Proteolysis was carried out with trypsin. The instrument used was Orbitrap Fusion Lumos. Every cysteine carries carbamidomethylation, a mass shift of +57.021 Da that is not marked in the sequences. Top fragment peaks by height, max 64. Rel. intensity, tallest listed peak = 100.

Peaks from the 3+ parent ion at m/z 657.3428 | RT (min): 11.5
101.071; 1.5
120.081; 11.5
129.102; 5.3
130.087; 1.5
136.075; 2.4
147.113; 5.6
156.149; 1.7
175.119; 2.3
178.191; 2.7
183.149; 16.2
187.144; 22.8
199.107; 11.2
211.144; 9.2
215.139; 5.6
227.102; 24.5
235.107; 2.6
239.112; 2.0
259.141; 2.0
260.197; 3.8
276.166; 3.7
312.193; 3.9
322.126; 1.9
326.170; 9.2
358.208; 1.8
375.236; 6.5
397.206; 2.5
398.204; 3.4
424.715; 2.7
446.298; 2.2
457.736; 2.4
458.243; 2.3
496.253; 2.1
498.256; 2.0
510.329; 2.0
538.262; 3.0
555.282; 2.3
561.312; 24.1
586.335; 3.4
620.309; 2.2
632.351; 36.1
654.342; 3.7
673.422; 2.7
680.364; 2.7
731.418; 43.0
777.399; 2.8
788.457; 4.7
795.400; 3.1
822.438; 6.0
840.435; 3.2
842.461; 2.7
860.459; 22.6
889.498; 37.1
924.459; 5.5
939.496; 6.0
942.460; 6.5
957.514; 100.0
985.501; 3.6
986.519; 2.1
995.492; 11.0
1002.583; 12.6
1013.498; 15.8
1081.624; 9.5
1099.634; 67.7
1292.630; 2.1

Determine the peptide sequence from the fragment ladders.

The precursor m/z of 657.3428 at charge 3+ translates to a neutral mass of 1969.007 Da.

Reading the y ions from the C-terminus, with water plus a proton (19.018) as the start:
y1 175.119: +156.101 = R
y2 276.166: +101.047 = T
y3 375.236: +99.070 = V
y4 561.312: +186.076 = W
y5 632.351: +71.039 = A
y6 731.418: +99.067 = V
y7 860.459: +129.041 = E
y8 957.514: +97.055 = P
MH+ exceeds the last y ion by 1012.50, corresponding to an open gap

b ions in order from the N-terminus, measured from a proton (1.007):
b(n) 496.253: +495.246 = an open gap
b(n) 680.364: +184.111 = possibly A + L/I (order not shown)
b(n) 795.400: +115.036 = D
b(n) 942.460: +147.060 = F
b(n) 1013.498: +71.038 = A

So far the sequence reads [495.246][184.111]DFAPEVAWVTR, with masses in place of the unread parts.

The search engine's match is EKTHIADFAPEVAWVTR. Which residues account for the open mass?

- EKTH: calculated 495.244, observed 495.246
- IA: calculated 184.121, observed 184.111
Peptide mass: 1969.006 Da (calculated).

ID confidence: 0.99
Peak identities: 120.081 -> imm F; 175.119 -> y1; 199.107 -> int. PE-CO; 227.102 -> int. PE; 239.112 -> int. TH; 259.141 -> y2-NH3; 276.166 -> y2; 326.170 -> int. PEV; 358.208 -> y3-NH3; 375.236 -> y3; 397.206 -> int. APEV; 398.204 -> b7^2; 496.253 -> b4; 498.256 -> b9-H2O^2; 561.312 -> y4; 620.309 -> b11^2; 632.351 -> y5; 680.364 -> b6; 731.418 -> y6; 777.399 -> b7-H2O; 795.400 -> b7; 842.461 -> y7-H2O; 860.459 -> y7; 924.459 -> b8-H2O; 939.496 -> y8-H2O; 942.460 -> b8; 957.514 -> y8; 995.492 -> b9-H2O; 1013.498 -> b9